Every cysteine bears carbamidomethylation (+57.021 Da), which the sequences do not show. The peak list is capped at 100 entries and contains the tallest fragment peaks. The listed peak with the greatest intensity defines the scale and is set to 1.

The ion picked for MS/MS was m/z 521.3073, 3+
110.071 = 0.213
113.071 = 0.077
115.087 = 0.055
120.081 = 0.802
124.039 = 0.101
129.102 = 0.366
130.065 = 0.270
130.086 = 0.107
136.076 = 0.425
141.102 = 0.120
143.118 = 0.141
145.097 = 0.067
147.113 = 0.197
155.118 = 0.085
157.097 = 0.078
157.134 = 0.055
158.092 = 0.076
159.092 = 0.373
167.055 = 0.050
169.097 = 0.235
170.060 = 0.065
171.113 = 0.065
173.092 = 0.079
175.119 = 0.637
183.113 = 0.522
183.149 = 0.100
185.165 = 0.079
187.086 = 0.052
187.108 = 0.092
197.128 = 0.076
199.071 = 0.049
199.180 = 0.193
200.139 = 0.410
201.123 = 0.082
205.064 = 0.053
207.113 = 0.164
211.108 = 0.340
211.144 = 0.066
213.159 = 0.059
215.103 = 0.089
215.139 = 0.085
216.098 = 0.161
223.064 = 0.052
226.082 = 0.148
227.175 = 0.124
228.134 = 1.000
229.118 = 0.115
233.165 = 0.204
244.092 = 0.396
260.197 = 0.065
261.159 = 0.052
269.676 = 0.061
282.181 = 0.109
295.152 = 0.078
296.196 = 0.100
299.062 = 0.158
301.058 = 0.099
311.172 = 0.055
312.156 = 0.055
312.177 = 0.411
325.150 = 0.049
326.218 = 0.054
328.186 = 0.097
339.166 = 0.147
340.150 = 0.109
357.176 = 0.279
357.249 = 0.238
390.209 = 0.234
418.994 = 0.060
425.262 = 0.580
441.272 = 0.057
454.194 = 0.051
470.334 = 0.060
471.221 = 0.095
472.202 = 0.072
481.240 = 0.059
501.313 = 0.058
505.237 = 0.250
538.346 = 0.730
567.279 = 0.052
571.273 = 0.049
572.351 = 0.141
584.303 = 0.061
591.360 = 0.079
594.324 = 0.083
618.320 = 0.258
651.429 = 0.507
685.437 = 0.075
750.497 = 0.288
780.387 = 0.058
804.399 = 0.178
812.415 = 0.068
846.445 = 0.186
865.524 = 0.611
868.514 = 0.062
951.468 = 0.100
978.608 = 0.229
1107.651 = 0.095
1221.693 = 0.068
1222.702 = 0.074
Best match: LNINEIDVLLIHR 99%
PTMs: none; Elemental formula: C70H120N20O20; Calculated mass: 1560.8988 Da; Error: +0.8 ppm; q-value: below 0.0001; Species: Aliivibrio salmonicida; Measured neutral mass: 1560.900 Da; Order not fixed by the main ion series: L1-N2
Fragment assignments:
110.071,imm(H)
158.092,y1-NH3
175.119,y1
200.139,a2
211.108,b2-NH3
228.134,b2
269.676,y4²⁺
295.152,y2-NH3
312.177,y2
326.218,y5²⁺
328.186,internal IDV
339.166,internal INE-H2O
357.176,internal INE
425.262,y3
441.272,internal IDVL
471.221,internal NINE
472.202,internal NEID
538.346,y4
567.279,b5-NH3
584.303,b5
651.429,y5
750.497,y6
812.415,b7
865.524,y7
978.608,y8
1107.651,y9
1221.693,y10
1222.702,y10+i
Looks chimeric with: ATGTPAIFWLDTNR, charge 3, m/z 521.60; its peaks: b2 173.092, y3 390.209, y4 505.237, y5 618.320, y6 804.399, y7 951.468

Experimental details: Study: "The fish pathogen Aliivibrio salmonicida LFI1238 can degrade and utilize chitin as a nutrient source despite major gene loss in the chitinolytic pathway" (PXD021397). The sample was sourced from Aliivibrio salmonicida LFI1238. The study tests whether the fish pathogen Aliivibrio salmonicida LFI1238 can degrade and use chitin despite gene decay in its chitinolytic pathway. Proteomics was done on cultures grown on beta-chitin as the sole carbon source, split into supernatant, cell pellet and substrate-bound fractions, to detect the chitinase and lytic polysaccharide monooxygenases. The sample: strain: LFI1238; medium: minimal medium with 1% beta-chitin as sole carbon source; time: mid-exponential phase. enzyme=trypsin. MS instrument: Q Exactive | fragmentation: HCD.